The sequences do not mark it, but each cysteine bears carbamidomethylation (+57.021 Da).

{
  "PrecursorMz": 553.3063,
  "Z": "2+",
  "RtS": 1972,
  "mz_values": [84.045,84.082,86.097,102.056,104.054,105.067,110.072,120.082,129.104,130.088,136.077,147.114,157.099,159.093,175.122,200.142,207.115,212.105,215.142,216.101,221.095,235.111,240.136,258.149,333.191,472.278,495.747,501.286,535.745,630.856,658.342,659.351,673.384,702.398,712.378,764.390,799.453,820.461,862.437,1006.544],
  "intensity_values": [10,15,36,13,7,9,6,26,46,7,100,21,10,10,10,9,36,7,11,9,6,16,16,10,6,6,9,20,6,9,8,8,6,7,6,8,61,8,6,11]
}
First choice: VGEFANVIEK (likely)
Observed mass: 1104.598 Da
Peak annotations: 84.045 is immonium E-H2O | 84.082 is immonium K-NH3 | 86.097 is immonium L/I | 102.056 is immonium E | 120.082 is immonium F | 129.104 is a2 | 130.088 is y1-NH3 | 147.114 is y1 | 157.099 is b2 | 258.149 is a3 | 673.384 is y6 | 820.461 is y7

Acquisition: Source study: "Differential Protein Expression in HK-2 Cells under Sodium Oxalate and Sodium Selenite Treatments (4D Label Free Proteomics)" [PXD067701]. The sample was obtained from Homo sapiens. Experimental condition: strain: HK-2; material: cells. Protein cleavage by trypsin. The measurements used Q Exactive as the mass spectrometer and HCD for fragmentation.